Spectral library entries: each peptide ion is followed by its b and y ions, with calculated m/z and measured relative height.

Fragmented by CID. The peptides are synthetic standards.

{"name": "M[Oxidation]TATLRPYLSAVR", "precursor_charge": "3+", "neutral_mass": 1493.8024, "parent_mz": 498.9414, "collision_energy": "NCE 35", "x": [175.119, 249.090, 273.174, 274.187, 320.127, 345.224, 403.232, 421.175, 432.257, 475.742, 481.283, 532.284, 534.259, 537.825, 545.341, 588.348, 623.867, 674.391, 690.360, 708.404, 805.457], "intensity": [2, 20, 2, 2, 6, 9, 7, 7, 13, 3, 20, 5, 1, 20, 3, 64, 100, 17, 2, 1, 9], "assignment": ["y1", "b2", "y5++", "y2", "b3", "y3", "y7++", "b4", "y4", "b8++", "y8++", "b9++", "b5", "y9++", "y5", "y10++", "y11++", "y12++", "b6", "y6", "y7"]}

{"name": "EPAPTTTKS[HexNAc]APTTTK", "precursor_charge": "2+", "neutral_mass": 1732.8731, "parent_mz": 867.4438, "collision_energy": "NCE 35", "x": [349.208, 518.780, 547.309, 618.346, 670.351, 718.878, 743.867, 754.396, 794.391, 802.923, 826.430, 1036.552, 1116.542, 1187.579, 1339.695, 1385.679, 1436.748, 1486.727, 1507.785], "intensity": [5, 2, 33, 20, 4, 44, 4, 45, 7, 100, 4, 3, 2, 9, 2, 4, 16, 1, 3], "assignment": ["y3", "y8++", "y5", "y6", "y11++", "y12++", "b13++", "y13++", "b14++", "y14++", "b8", "y8", "b9", "b10", "y11", "b12", "y12", "b13", "y13"]}

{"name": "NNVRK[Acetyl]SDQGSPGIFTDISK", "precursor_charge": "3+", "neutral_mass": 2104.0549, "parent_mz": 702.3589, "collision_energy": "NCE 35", "x": [229.093, 234.145, 328.162, 347.229, 371.204, 412.232, 428.717, 462.256, 484.263, 489.269, 492.746, 521.257, 532.785, 561.295, 563.304, 564.773, 613.300, 625.325, 641.810, 654.368, 682.838, 710.372, 741.400, 771.887, 811.407, 822.410, 823.456, 856.427, 880.477, 889.458, 936.466, 938.992, 977.530, 979.982, 984.486, 996.013, 1041.507, 1064.562, 1121.584, 1128.539], "intensity": [2, 2, 3, 3, 1, 1, 3, 5, 7, 83, 9, 9, 8, 2, 6, 82, 5, 8, 6, 2, 3, 24, 3, 5, 2, 14, 13, 10, 18, 10, 6, 13, 100, 7, 5, 1, 4, 6, 11, 39], "assignment": ["b2", "y2", "b3", "y3", "b6++", "y7++", "b7++", "y4", "b4", "y9++", "b8++", "b9++", "y10++", "y11++", "y5", "b10++", "b11++", "y12++", "b12++", "b5", "y13++", "y6", "b6", "b14++", "y15++", "b15++", "y7", "b7", "y8", "y16++", "b17++", "y17++", "y9", "b18++", "b8", "y18++", "b9", "y10", "y11", "b10"]}

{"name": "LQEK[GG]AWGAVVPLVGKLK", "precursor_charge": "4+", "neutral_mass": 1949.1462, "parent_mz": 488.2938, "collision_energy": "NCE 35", "x": [242.150, 272.694, 307.169, 329.237, 342.687, 360.909, 371.193, 377.763, 388.292, 422.936, 427.297, 435.727, 445.313, 446.615, 464.238, 476.831, 499.756, 512.350, 527.328, 540.861, 544.382, 549.291, 564.326, 570.342, 598.825, 602.021, 613.330, 633.900, 647.351, 657.466, 669.419, 684.367, 703.893, 754.519, 853.587, 855.009, 870.447], "intensity": [8, 1, 2, 2, 8, 4, 5, 12, 1, 39, 13, 40, 7, 6, 9, 14, 3, 22, 5, 100, 7, 3, 27, 26, 7, 17, 10, 20, 2, 1, 4, 17, 3, 13, 1, 1, 2], "assignment": ["b2", "y5++", "b4++", "y6++", "b5++", "y11+++", "b3", "y7++", "y3", "y12+++", "y8++", "b6++", "y4", "y13+++", "b7++", "y9++", "b8++", "y10++", "y14+++", "y11++", "y5", "b9++", "b15+++", "y15+++", "b10++", "b16+++", "b4", "y12++", "b11++", "y6", "y13++", "b5", "b12++", "y7", "y8", "y15++", "b6"]}